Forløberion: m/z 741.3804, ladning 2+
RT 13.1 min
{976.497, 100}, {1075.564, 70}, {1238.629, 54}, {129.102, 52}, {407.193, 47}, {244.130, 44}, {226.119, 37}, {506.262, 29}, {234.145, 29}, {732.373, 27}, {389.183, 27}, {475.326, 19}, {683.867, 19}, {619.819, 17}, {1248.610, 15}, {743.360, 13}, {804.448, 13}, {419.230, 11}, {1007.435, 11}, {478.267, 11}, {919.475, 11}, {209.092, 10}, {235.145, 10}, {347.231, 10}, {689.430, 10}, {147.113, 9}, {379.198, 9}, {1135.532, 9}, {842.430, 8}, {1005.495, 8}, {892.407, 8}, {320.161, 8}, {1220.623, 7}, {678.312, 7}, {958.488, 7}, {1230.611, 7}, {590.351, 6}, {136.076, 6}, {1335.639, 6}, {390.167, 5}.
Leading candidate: YVGDDVDKISKDK [fairly confident, 90%]
Mods: none
Chemical formula: C64H104N16O24
Monoisotopic mass: 1480.7409 Da
Matched intensity: 24%
Bond coverage: 5 of 12
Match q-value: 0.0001
Species: Methanococcus maripaludis
Explained peaks:
- y1-H2O, 129.10
- immonium Y, 136.08
- y1, 147.11
- a2, 235.15
- y2-H2O, 244.13
- b3, 320.16
- y5, 590.35
- prec-H2O 2+, 732.37
- b8, 892.41
- b9, 1005.50
- b11, 1220.62
- b12, 1335.64

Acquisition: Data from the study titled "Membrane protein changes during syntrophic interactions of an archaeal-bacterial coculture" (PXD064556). Species in the dataset: Nitratidesulfovibrio vulgaris str. Hildenborough and Methanococcus maripaludis S2. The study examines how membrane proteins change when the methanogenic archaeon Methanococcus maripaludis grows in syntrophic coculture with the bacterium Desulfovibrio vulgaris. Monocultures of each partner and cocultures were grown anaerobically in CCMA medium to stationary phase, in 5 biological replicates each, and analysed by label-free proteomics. Experimental condition: treatment: monoculture; material: whole cells; medium: CCMA medium, anaerobic, 37 °C; time: stationary phase. enzyme=trypsin. For these measurements the instrument was Orbitrap Exploris 480 and fragmentation was done by HCD.